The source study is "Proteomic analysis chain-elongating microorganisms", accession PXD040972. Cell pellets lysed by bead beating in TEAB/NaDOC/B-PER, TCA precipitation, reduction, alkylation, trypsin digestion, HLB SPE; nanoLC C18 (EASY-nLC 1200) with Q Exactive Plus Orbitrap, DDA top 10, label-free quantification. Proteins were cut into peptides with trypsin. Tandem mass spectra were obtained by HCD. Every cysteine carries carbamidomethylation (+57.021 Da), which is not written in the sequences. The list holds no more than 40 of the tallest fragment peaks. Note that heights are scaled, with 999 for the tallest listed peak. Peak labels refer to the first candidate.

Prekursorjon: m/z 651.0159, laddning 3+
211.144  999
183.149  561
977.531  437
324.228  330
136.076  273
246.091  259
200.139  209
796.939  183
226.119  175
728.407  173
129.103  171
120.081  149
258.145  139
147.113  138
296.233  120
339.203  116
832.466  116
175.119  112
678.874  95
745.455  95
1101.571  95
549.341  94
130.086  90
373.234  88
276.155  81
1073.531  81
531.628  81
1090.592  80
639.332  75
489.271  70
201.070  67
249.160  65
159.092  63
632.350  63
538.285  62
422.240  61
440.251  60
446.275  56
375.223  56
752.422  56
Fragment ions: 175.119: y1, 446.275: y4, 632.350: y5, 832.466: y7, 1101.571: y10, 678.874: y12(2+), 728.407: y13(2+), 796.939: y14(2+), 531.628: y14(3+), 246.091: b2, 159.092: imm(W)
Best candidate: MNIHVVRPGDSIWSIAR
Estimated probability: 0.99
Mods: none
Monoisotopic mass: 1950.0258 Da
Error: +0.0 ppm
Share of listed intensity explained: 21%
Bonds covered: 9 of 16
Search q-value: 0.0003
Residues the ladder does not order: M1-N2, V6-R7, P8-D10, S11-I12, S14-A16